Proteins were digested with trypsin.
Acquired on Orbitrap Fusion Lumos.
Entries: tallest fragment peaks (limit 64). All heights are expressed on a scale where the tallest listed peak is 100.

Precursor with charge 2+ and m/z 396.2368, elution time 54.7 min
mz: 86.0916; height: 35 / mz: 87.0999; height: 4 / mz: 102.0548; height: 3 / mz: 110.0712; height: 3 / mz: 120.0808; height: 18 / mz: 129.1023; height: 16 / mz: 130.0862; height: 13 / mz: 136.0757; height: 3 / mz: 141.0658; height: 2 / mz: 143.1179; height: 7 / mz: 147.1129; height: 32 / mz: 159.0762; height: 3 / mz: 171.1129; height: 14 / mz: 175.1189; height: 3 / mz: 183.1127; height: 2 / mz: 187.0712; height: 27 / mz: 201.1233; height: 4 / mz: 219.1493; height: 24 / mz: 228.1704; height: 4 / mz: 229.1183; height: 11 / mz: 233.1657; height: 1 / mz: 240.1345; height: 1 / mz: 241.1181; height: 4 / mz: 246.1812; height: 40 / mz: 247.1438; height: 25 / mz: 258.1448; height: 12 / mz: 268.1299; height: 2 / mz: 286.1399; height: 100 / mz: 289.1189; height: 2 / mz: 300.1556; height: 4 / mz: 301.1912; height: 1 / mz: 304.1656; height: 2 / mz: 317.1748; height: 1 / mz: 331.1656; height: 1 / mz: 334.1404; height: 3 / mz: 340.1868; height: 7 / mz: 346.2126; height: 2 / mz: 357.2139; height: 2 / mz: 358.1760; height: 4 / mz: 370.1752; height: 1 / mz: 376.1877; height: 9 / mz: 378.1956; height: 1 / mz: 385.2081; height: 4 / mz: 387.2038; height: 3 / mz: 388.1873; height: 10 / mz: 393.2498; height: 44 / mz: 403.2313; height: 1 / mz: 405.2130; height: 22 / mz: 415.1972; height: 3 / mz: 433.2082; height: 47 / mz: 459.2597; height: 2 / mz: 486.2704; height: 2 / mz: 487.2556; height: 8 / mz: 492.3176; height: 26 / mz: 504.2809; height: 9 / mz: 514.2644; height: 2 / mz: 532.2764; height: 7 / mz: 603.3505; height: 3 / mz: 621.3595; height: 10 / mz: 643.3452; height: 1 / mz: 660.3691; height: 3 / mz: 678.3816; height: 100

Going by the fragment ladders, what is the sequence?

Precursor m/z 396.2368, charge 2+, neutral mass 790.459 Da.

Stepping through the y ions from the C-terminus, beginning from water plus a proton (19.018):
y1 147.1129: +128.0951 = K
y2 246.1812: +99.0683 = V
y3 393.2498: +147.0686 = F
y4 492.3176: +99.0678 = V
y5 621.3595: +129.0419 = E
y6 678.3816: +57.0221 = G
The gap from the last y ion to the whole peptide (MH+) is 113.08, which corresponds to L/I

b series read N-terminus first; origin at a proton (1.007):
b2 171.1129: +170.1056 = a gap that may be A + V, or G + L/I (this step gives no order)
b3 300.1556: +129.0427 = E

The match is the peptide IGEVFVK. Its calculated mass is 790.459 Da. Telling L from I takes more than these masses.

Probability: 99%
Explained peaks: 678.38 = y6, 286.14 = int(GEV), 433.21 = int(GEVF), 393.25 = y3, 246.18 = y2, 147.11 = y1, 187.07 = int(GE), 492.32 = y4, 247.14 = int(VF), 219.15 = int(VF-CO), 120.08 = imm F, 129.10 = y1-H2O, 171.11 = b2, 130.09 = y1-NH3, 229.12 = int(EV), 621.36 = y5, 376.19 = int(EVF), 143.12 = a2, 228.17 = y2-H2O, 201.12 = int(EV-CO), 300.16 = b3, 358.18 = int(EVF-H2O), 603.35 = y5-H2O, 102.05 = imm E, 660.37 = y6-H2O, 159.08 = int(GE-CO), 346.21 = int(VFV), 268.13 = int(GEV-H2O)